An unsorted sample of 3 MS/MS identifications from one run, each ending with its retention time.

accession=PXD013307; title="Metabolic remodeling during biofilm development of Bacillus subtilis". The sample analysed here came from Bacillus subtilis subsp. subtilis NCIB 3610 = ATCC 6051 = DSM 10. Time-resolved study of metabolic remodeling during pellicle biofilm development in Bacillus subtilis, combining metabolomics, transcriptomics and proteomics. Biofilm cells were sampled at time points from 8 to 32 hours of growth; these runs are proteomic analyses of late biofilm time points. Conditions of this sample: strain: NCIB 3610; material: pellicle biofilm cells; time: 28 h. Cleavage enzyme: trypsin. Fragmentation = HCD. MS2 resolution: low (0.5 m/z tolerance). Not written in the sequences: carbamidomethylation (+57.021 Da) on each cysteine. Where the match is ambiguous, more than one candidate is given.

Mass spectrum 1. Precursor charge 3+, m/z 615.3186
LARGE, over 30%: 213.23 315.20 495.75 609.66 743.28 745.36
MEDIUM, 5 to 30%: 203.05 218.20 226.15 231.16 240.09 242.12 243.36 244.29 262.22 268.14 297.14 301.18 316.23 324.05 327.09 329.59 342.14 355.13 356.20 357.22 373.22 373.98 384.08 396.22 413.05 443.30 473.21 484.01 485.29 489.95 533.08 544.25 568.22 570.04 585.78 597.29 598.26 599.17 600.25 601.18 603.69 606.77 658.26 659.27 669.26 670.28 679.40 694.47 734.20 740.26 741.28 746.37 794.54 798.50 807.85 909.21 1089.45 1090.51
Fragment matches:
* 203.05 = a2
* 218.20 = y2
* 231.16 = b2
* 297.14 = y3-H2O
* 315.20 = y3
* 342.14 = b3-H2O
* 373.22 = y8++
* 443.30 = y4
* 495.75 = y16+++
* 544.25 = y5
* 601.18 = y6
* 658.26 = y7
* 659.27 = y7 iso1
* 694.47 = y15++
* 743.28 = y16++
* 745.36 = y8
* 746.37 = y8 iso1
* 807.85 = y17++
* 1089.45 = y12
Best match: ETEPGIKGDTASGGTKPAK
Assignment confidence: very strong, 99%
RT (min): 20.1

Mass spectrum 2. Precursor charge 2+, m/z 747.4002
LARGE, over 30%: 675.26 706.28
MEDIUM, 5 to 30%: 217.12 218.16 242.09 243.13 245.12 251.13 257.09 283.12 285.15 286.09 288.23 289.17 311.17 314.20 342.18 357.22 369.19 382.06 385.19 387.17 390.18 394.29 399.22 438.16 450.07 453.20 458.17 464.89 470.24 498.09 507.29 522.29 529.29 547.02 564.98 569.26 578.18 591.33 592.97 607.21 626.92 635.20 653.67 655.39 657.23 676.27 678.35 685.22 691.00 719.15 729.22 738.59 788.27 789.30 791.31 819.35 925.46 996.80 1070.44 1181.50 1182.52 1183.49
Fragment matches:
* 218.16 = y2
* 242.09 = b3
* 285.15 = a4
* 289.17 = y3
* 342.18 = a5
* 390.18 = y4
* 399.22 = a6
* 470.24 = a7
* 498.09 = b7
* 569.26 = b8
* 578.18 = y6
* 591.33 = y13++
* 626.92 = y14++
* 655.39 = y15++
* 675.26 = y7
* 676.27 = y7 iso1
* 678.35 = a9
* 691.00 = y16++
* 706.28 = b9
* 788.27 = y8
* 789.30 = y8 iso1
* 791.31 = a10
* 819.35 = b10
* 925.46 = y9
* 1181.50 = y13
* 1182.52 = y13 iso1
Best match: IAGAGGAAHLPGMTAAK
Assignment confidence: very strong, 99%
RT (min): 37.5

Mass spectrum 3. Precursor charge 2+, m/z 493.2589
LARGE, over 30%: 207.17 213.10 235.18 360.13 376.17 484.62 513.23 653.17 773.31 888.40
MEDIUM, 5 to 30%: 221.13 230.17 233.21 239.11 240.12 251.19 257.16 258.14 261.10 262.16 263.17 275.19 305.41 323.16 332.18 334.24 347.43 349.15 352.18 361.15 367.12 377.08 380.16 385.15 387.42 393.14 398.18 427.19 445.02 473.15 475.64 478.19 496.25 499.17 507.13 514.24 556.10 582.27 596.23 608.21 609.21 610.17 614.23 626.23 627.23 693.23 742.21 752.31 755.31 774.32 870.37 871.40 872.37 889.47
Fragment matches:
* 213.10 = b2
* 257.16 = y2-H2O or y4++
* 258.14 = y2-NH3
* 275.19 = y2
* 332.18 = a3
* 360.13 = b3
* 361.15 = b3 iso1
* 376.17 = y3
* 377.08 = y3 iso1
* 387.42 = y6++
* 473.15 = b4
* 484.62 = precursor-H2O++
* 496.25 = y4-NH3
* 513.23 = y4
* 514.24 = y4 iso1
* 608.21 = y5-H2O
* 609.21 = y5-NH3
* 610.17 = b5
* 626.23 = y5
* 627.23 = y5 iso1
* 693.23 = b6-H2O
* 773.31 = y6
* 774.32 = y6 iso1
* 870.37 = y7-H2O
* 871.40 = y7-H2O iso1
* 888.40 = y7
* 889.47 = y7 iso1
Best match: PDFIHTQK
Assignment confidence: very strong, 99%
RT (min): 35.5